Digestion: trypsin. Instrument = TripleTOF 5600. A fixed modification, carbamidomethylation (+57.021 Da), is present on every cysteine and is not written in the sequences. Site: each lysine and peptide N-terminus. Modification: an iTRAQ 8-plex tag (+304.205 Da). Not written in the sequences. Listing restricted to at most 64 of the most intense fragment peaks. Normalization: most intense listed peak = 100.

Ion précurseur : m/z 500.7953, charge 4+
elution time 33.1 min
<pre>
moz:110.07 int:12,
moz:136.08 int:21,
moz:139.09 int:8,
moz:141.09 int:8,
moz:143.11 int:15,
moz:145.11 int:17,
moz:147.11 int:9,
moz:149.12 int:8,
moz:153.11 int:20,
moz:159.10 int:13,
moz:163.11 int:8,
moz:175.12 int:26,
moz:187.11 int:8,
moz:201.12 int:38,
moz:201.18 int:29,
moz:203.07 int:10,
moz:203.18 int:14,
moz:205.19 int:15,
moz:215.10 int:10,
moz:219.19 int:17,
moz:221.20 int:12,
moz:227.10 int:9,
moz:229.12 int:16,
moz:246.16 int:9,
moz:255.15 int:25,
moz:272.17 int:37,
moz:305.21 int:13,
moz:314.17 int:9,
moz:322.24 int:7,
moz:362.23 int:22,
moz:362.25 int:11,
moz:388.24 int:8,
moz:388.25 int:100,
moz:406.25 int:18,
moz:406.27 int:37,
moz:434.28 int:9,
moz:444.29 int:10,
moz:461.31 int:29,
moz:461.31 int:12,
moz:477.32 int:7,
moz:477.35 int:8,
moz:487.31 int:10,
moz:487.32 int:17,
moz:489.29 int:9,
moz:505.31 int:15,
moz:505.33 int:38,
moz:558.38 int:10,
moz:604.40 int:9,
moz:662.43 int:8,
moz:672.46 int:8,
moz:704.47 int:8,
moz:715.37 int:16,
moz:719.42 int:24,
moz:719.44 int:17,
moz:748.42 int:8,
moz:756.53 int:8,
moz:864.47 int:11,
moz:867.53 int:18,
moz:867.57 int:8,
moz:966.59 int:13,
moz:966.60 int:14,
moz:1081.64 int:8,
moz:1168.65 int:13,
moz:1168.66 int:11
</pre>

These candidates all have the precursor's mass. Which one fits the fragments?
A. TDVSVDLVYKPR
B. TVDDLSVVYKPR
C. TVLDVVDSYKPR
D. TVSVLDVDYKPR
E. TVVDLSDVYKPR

Candidate E. b and y ions matched: 6 for A, 8 for B, 8 for C, 8 for D and 12 for E.

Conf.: 0.99
Fragment annotation:
- 505.33: b2
- 406.27: b1
- 272.17: y2
- 175.12: y1
- 255.15: y2-NH3
- 719.42: b4
- 136.08: Y immonium
- 867.53: y4
- 487.32: b2-H2O
- 966.60: y5
- 305.21: whole tag
- 1168.66: y7
- 604.40: b3
- 748.42: y10(2+)
- 1081.64: y6
- 704.47: y3